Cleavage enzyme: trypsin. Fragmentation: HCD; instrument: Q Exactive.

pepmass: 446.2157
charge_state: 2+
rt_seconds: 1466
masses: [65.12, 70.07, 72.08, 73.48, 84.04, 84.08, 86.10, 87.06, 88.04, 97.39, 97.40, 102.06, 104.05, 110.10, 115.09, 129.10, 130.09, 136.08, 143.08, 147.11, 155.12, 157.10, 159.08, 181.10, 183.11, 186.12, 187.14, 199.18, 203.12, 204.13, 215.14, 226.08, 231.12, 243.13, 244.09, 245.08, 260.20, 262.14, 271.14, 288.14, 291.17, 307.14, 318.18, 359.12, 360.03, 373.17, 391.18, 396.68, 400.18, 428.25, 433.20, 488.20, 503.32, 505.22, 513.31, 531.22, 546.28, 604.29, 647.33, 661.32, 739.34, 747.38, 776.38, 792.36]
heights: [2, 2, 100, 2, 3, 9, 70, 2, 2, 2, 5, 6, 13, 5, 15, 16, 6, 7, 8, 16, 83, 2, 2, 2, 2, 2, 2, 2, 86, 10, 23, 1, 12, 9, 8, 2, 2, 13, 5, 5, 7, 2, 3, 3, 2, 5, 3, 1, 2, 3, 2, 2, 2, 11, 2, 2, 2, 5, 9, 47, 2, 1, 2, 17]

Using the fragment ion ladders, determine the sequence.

Neutral mass 890.417 Da (precursor m/z 446.2157, 2+).

From the C-terminus, the y series, with water plus one proton (19.018) as its origin:
y1 147.11: +128.09 = K
y2 262.14: +115.03 = D
y3 391.18: +129.04 = E
y4 505.22: +114.04 = N
y5 604.29: +99.07 = V
y6 661.32: +57.03 = G
y7 792.36: +131.04 = M
Subtracting the last y ion from MH+: 99.06 = V

From a start of one proton (1.007), the b ions read from the N-terminal end:
b2 231.12: +230.11 = tentatively M + V, order unknown
b3 288.14: +57.02 = G

This spectrum was matched to VMGVNEDK, which has a computed mass of 890.417 Da.

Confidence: 99%
Labelled peaks: 72.08 immonium V; 84.04 immonium E-H2O; 84.08 immonium K-NH3; 87.06 immonium N; 88.04 immonium D; 102.06 immonium E; 104.05 immonium M; 129.10 y(1)-H2O; 130.09 y(1)-NH3; 147.11 y(1); 157.10 internal GV; 203.12 a(2); 226.08 internal NE-H2O; 231.12 b(2); 244.09 internal NE; 245.08 internal ED; 262.14 y(2); 271.14 internal GVN; 288.14 b(3); 359.12 internal NED; 373.17 y(3)-H2O; 391.18 y(3); 396.68 y(7)++; 400.18 internal GVNE; 488.20 y(4)-NH3; 505.22 y(4); 604.29 y(5); 661.32 y(6); 792.36 y(7)